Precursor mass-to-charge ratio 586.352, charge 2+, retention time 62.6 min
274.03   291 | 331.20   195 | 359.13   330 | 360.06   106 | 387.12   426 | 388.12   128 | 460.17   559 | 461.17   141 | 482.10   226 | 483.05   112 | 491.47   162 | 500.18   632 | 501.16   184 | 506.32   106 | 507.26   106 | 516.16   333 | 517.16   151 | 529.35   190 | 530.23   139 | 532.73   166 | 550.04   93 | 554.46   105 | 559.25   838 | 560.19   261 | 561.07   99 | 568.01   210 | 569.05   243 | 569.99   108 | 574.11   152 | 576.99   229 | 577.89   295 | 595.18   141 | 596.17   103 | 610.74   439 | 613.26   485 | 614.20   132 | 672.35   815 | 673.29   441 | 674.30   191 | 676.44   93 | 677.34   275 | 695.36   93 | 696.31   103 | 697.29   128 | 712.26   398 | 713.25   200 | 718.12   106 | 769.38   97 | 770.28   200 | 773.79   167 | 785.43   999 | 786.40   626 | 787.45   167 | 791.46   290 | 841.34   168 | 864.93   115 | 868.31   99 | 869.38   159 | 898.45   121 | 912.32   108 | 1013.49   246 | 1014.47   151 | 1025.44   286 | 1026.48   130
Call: SADIILVEALK, 99%
Modifications: none | Molecular formula: C53H94N12O17 | Calculated mass: 1170.6860 Da | Bonds covered: 9 of 10 | Residues whose order the peaks leave open: S1-A2
Fragment annotation: {"b3+": 274.03, "y3+": 331.20, "a4+": 359.13, "b4+": 387.12, "b4+ iso1": 388.12, "y4+": 460.17, "y4+ iso1": 461.17, "b5-H2O+": 482.10, "b5+": 500.18, "b5+ iso1": 501.16, "y5+": 559.25, "y5+ iso1": 560.19, "b6-H2O+": 595.18, "b6+": 613.26, "b6+ iso1": 614.20, "y6+": 672.35, "y6+ iso1": 673.29, "b7+": 712.26, "b7+ iso1": 713.25, "y7+": 785.43, "y7+ iso1": 786.40, "b8+": 841.34, "y8+": 898.45, "b9+": 912.32, "y9+": 1013.49, "y9+ iso1": 1014.47, "b10+": 1025.44, "b10+ iso1": 1026.48}

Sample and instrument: The digest was prepared with trypsin. Fragmentation: CID. Low-resolution MS/MS; allow 0.5 m/z on fragment masses.